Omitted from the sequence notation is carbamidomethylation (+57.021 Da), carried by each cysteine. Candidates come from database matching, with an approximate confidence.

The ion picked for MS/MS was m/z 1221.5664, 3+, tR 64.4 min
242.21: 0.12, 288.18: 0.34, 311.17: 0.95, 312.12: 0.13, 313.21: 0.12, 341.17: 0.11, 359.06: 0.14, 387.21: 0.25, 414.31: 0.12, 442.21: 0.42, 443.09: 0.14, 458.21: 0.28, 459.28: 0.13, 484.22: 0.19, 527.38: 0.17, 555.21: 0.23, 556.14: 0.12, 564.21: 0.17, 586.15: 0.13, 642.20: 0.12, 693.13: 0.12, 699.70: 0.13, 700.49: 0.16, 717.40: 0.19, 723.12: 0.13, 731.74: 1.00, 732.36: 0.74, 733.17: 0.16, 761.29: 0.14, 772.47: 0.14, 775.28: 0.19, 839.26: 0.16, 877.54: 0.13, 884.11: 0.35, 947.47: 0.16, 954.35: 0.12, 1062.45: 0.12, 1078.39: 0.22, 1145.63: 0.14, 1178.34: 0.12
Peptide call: TFGFEQEDEELPVNMISFSPGVM[Oxidation]DTEMQAVIR
Reliability: 90%
Mods: oxidation on M23
Elemental formula: C159H244N38O55S3
Error: +4.0 ppm
Intensity explained: 38%
Bonds covered: 11 of 31
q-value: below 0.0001
Observed mass: 3661.677 Da
Residues the ladder does not order: T1-E7, E9-F18, P20-G21, V22-M23, T25-E26, M27-Q28, I31-R32
Fragment ions: {"288.18": "y2", "387.21": "y3", "458.21": "y4", "564.21": "b5-H2O", "717.40": "y6", "731.74": "y13++", "775.28": "y14++", "839.26": "b7", "884.11": "b15++ or y16-NH3++", "947.47": "y8", "954.35": "b8", "1062.45": "y9", "1178.34": "b21++"}

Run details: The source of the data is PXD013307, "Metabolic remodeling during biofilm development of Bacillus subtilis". Organism of origin: Bacillus subtilis subsp. subtilis NCIB 3610 = ATCC 6051 = DSM 10. The sample: strain: NCIB 3610; material: pellicle biofilm cells; time: 32 h. The digestion used trypsin. Spectra were acquired by HCD fragmentation. Fragment m/z values are accurate only to about 0.5.